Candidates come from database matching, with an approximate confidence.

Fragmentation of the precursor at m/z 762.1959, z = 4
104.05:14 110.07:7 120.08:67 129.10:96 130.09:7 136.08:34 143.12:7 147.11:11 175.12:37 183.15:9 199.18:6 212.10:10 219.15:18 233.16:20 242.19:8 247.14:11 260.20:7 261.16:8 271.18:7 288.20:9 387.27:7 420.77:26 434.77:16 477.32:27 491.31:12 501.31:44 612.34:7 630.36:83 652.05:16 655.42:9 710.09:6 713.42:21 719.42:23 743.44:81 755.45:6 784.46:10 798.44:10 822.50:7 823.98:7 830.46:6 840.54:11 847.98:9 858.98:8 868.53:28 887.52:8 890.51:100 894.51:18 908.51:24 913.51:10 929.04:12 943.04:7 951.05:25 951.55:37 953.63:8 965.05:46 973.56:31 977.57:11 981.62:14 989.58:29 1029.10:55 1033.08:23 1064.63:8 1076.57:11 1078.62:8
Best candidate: GGVKRISGLIYEETRGVLKVFLENVIR (99%)
Monoisotopic mass: 3044.7499 Da
Precursor error: +1.5 ppm
Share of listed intensity explained: 65%
From protein: Histone H4 (H4C1, P62805)
Position in protein: 42-68
Neutral mass: 3044.754 Da
Annotation:
* 120.08 = immonium F
* 136.08 = immonium Y
* 175.12 = y1
* 219.15 = int(VF-CO)
* 233.16 = int(FL-CO)
* 242.19 = int(LK)
* 247.14 = int(VF)
* 261.16 = int(FL)
* 271.18 = y2-NH3
* 288.20 = y2
* 387.27 = y3
* 434.77 = b9++
* 491.31 = b10++
* 501.31 = y4
* 630.36 = y5
* 719.42 = b20+++
* 743.44 = y6
* 755.45 = b8
* 822.50 = y14++
* 830.46 = b15++
* 840.54 = a9
* 858.98 = b16++
* 868.53 = b9
* 890.51 = y7
* 908.51 = b17++
* 951.55 = y16++
* 953.63 = a10
* 965.05 = b18++
* 981.62 = b10
* 989.58 = y8
* 1029.10 = b19++
* 1033.08 = y17++

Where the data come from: The sample was taken from Homo sapiens. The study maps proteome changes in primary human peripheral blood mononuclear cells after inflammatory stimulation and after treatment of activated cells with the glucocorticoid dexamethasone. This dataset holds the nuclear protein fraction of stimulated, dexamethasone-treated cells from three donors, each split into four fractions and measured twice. Conditions of this sample: material: peripheral blood mononuclear cells; treatment: inflammatory stimulation plus dexamethasone; extract: nuclear proteins; method: Q Exactive LC-MS/MS. Digestion protease: trypsin. Dissociation method: HCD.